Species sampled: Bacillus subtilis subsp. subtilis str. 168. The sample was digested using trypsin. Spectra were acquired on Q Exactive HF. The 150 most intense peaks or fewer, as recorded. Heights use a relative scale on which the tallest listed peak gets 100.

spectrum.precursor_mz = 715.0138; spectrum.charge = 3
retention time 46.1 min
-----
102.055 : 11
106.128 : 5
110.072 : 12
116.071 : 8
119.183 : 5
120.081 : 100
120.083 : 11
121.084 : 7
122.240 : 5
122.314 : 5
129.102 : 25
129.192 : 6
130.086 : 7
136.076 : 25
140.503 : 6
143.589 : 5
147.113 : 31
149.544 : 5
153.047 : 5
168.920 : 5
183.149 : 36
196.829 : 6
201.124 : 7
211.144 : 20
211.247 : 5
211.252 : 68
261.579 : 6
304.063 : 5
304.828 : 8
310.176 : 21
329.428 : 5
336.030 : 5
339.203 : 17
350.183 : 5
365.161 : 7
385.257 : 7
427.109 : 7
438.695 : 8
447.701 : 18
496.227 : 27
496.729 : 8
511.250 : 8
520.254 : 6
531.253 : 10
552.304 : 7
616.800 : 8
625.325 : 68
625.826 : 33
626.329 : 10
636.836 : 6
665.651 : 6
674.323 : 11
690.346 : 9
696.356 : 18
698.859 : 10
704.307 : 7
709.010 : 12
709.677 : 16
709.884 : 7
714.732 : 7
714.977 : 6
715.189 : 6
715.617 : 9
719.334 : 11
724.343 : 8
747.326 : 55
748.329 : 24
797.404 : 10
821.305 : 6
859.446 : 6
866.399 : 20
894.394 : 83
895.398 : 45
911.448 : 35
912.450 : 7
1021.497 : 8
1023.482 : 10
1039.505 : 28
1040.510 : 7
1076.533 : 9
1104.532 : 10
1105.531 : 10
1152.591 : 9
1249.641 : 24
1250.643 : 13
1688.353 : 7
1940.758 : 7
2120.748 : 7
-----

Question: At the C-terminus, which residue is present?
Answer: Lysine, K.

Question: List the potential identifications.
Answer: RSGTESEFPLQNTGSLEYK (almost certain, 99%)

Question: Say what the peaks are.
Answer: 102.055 is imm(E); 120.081 is imm(F); 121.084 is imm(F)+i; 129.102 is y(1)-H2O; 130.086 is y(1)-NH3; 136.076 is imm(Y); 147.113 is y(1); 183.149 is internal PL-CO; 201.124 is internal SL; 211.144 is internal PL; 310.176 is y(2); 339.203 is internal PLQ; 365.161 is b(7)-H2O^2; 438.695 is b(8)-H2O^2; 447.701 is b(8)^2; 496.227 is b(9)^2; 496.729 is b(9)^2+i; 511.250 is y(9)-H2O^2; 520.254 is y(9)^2; 531.253 is b(5); 552.304 is y(4); 616.800 is b(11)^2; 625.325 is y(11)^2; 625.826 is y(11)^2+i; 626.329 is y(11)^2+2i; 690.346 is y(12)-NH3^2; 696.356 is y(6); 698.859 is y(12)^2; 709.010 is prec-H2O^3; 719.334 is a(7); 724.343 is b(13)^2; 747.326 is b(7); 748.329 is b(7)+i; 797.404 is y(7); 866.399 is a(8); 894.394 is b(8); 895.398 is b(8)+i; 911.448 is y(8); 912.450 is y(8)+i; 1021.497 is y(9)-H2O; 1039.505 is y(9); 1040.510 is y(9)+i; 1076.533 is a(10); 1104.532 is b(10); 1105.531 is b(10)+i; 1152.591 is y(10); 1249.641 is y(11); 1250.643 is y(11)+i

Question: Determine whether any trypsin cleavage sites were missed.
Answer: Number missed: 1, directly after R1.

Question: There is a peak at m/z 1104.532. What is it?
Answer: m/z 1104.532: b(10), the first 10 residues (RSGTESEFPL), charge 1+.